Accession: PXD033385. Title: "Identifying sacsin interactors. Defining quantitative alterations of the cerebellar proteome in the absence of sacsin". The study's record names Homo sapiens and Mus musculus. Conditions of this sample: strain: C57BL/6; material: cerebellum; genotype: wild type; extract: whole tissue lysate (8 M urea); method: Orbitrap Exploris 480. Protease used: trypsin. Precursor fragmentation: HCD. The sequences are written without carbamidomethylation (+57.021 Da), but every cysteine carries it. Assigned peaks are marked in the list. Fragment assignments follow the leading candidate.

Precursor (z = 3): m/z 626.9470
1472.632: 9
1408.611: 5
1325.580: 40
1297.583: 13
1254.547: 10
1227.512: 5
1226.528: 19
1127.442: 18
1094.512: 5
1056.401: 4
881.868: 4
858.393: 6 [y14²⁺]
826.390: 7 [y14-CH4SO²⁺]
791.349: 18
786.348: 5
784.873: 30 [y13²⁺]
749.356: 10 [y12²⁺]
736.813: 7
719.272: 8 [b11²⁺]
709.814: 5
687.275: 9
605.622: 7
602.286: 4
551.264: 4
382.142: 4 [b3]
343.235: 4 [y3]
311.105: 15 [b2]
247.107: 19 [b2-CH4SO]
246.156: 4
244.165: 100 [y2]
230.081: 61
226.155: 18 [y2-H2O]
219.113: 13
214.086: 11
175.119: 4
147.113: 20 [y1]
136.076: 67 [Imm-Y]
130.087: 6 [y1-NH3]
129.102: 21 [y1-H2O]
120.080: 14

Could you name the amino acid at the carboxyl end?
That is lysine (K).

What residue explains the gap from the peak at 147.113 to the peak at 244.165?
With a residue mass of 97.053, proline (P) matches the gap of 97.052.

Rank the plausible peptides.
YM[+15.9949]ACCMLYRGDVVPK (almost certain)